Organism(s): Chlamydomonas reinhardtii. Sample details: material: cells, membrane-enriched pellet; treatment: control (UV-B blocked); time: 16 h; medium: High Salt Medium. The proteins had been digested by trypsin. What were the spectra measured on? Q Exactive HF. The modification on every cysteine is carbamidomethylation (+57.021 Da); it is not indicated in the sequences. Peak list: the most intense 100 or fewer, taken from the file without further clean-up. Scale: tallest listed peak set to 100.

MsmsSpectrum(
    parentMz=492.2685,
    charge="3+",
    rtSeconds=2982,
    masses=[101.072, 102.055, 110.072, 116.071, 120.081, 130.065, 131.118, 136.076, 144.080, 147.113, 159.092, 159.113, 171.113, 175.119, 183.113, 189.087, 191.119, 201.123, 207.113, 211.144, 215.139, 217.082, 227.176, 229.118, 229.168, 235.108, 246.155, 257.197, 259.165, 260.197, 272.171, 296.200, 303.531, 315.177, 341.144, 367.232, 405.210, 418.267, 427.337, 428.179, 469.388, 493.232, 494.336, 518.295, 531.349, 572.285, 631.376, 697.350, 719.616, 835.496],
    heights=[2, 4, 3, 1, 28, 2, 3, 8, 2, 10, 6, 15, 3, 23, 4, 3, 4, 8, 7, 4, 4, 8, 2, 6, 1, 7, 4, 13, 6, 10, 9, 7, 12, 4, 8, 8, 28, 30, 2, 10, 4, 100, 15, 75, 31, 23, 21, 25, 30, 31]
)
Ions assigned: y_1 at 175.12, y_3 at 405.21, y_4 at 518.30, y_5 at 631.38, b_2 at 229.12, b_6 at 697.35, a_2 at 201.12, PEN internal at 341.14, imm(E) at 102.06, imm(F) at 120.08
Peptide: DLKPENFLLTER
Reliability: 0.99
Runners-up: -
Molecular formula: C66H107N17O21; Theoretical neutral mass: 1473.7827 Da; Backbone bonds with an ion: 6 of 11; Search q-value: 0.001; Residues whose order the peaks leave open: D1-L2, K3-N6, T10-E11